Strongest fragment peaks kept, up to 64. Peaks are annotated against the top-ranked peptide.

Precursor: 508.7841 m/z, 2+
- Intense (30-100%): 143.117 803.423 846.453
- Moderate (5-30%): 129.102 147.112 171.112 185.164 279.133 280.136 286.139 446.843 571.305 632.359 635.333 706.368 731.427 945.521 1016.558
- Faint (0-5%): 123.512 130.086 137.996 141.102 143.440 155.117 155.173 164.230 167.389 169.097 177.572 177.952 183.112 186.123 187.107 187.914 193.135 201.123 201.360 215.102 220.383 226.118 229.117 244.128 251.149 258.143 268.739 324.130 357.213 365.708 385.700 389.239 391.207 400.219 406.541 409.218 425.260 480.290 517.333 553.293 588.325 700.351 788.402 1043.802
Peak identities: 147.112 y1 +K, 389.239 y3 +LE, 517.333 y4 +K, 632.359 y5 +D, 731.427 y6 +V, 846.453 y7 +D, 945.521 y8 +V, 171.112 b2 +AV, 286.139 b3 +D, 129.102 y1-H2O, 130.086 y1-NH3, 357.213 y6-H2O^2+, 143.117 a2, 258.143 a3, 1016.558 prec
Proposed peptides:
#1 AVDVDKLEK [0.99]
Chemical formula: C44H77N11O16
Intensity explained: 43%
Cleavages seen: 7 of 8
Precursor neutral mass: 1015.554 Da
Residues whose order the peaks leave open: L7-E8

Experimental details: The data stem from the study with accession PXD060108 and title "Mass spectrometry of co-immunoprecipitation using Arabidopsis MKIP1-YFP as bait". Taxonomy: Arabidopsis thaliana. Experimental condition: strain: Col-0; extract: anti-YFP co-immunoprecipitate. The peptides result from digestion with trypsin. Instrument = Q Exactive. The peak lists were processed by MaxQuant, which moves fragments of known charge to their 1+ m/z.